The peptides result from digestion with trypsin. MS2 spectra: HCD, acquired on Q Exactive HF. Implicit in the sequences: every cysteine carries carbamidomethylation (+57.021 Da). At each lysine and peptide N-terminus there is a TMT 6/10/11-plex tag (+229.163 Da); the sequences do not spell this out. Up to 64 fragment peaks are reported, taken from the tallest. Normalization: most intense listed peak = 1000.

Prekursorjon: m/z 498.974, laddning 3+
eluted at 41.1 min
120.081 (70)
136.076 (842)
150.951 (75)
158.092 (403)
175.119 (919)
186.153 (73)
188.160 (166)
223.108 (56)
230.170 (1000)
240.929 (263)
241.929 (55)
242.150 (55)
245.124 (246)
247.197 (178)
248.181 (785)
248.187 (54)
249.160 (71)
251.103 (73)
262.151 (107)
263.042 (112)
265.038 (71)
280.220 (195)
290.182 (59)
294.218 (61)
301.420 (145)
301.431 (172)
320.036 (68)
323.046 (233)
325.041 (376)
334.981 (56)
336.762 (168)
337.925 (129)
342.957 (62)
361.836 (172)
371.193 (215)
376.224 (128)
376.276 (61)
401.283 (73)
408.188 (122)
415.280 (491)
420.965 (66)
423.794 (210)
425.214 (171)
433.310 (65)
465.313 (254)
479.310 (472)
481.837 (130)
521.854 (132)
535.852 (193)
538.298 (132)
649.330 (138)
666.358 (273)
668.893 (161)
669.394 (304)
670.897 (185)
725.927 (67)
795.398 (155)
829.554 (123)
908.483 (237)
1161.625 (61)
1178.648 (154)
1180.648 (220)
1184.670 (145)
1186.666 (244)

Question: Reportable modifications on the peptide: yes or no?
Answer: Negative.

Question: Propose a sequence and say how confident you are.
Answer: KLEQLYSR
How sure: 99%

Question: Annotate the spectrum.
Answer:
- 136.076: Y immonium
- 158.092: y1-NH3
- 175.119: y1
- 230.170: intact tag
- 245.124: y2-NH3
- 262.151: y2
- 294.218: b1++
- 371.193: internal LEQ
- 408.188: y3-NH3
- 415.280: b3++
- 425.214: y3
- 479.310: b4++
- 535.852: b5++
- 538.298: y4
- 649.330: y5-NH3
- 666.358: y5
- 795.398: y6
- 829.554: b3
- 908.483: y7

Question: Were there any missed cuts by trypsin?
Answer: The count is 1, after K1.

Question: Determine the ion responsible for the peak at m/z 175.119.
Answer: mz=175.119; ion=y1; description=the last residue (R), charge 1+